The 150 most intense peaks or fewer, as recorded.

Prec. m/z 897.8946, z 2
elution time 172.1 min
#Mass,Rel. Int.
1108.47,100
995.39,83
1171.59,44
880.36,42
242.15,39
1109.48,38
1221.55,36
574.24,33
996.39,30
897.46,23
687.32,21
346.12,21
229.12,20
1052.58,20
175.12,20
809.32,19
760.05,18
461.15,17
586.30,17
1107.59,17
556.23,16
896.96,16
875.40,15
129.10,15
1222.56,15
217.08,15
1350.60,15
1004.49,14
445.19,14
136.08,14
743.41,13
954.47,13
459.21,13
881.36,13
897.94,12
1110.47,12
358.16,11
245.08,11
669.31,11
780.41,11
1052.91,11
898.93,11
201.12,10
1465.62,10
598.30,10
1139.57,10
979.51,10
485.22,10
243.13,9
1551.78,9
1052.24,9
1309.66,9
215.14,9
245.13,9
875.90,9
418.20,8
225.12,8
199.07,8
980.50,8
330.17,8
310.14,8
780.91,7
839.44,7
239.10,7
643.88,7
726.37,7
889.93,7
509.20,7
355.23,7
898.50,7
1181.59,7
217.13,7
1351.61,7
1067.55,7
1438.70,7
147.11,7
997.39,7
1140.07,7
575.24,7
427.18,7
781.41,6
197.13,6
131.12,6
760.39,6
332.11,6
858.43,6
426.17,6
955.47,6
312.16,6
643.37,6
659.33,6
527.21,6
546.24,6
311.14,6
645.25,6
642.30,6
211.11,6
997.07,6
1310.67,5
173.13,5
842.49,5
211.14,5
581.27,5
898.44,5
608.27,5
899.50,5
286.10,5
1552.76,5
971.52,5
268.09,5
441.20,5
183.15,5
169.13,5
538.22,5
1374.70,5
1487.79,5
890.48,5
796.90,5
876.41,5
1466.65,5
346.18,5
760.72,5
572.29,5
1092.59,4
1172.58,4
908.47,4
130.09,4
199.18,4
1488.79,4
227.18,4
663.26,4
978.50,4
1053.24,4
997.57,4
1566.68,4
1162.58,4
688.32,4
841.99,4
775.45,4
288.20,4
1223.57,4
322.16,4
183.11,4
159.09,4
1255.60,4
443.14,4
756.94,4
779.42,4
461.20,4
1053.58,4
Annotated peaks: 136.08 imm Y, 175.12 y1, 199.07 DT-H2O internal, 199.18 II-CO internal, 201.12 a2, 211.11 b2-H2O, 215.14 EI-CO internal, 217.08 DT internal, 225.12 EI-H2O internal, 227.18 II internal, 229.12 b2, 243.13 EI internal, 245.08 DE internal, 312.16 b3-H2O, 330.17 b3, 332.11 DTD internal, 346.12 TDE internal, 358.16 DEI internal, 418.20 y3, 427.18 b4-H2O, 445.19 b4, 459.21 TDEI internal, 461.15 DTDE internal, 546.24 a5, 556.23 b5-H2O, 574.24 b5, 575.24 b5 iso1, 581.27 y4, 659.33 a6, 669.31 b6-H2O, 687.32 b6, 688.32 b6 iso1, 809.32 y5, 880.36 y6, 881.36 y6 iso1, 995.39 y7, 996.39 y7 iso1, 997.39 y7 iso2, 1108.47 y8, 1109.48 y8 iso1, 1110.47 y8 iso2, 1221.55 y9, 1222.56 y9 iso1, 1223.57 y9 iso2, 1350.60 y10, 1351.61 y10 iso1, 1465.62 y11, 1566.68 y12
Best candidate: LDTDEIIDAC(nem)YNER
Confidence in the match: high, 99%
Calculated monoisotopic mass: 1793.7778 Da
Mass error: -1.8 ppm
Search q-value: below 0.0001
Protein match: Intermembrane lipid transfer protein Vps13 (Vps13, A1Z713)
Location: 1518-1531
Protein's organism: Drosophila melanogaster
Precursor neutral mass: 1793.775 Da
Stretches of unproven order: L1-D2, N12-E13

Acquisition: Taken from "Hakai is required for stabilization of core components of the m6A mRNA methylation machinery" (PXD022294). Source species: Drosophila melanogaster. Sample details: strain: S2R+; material: cells; genotype: control knockdown (lacZ dsRNA). Proteolysis: trypsin. Instrument and fragmentation method: Q Exactive Plus, HCD.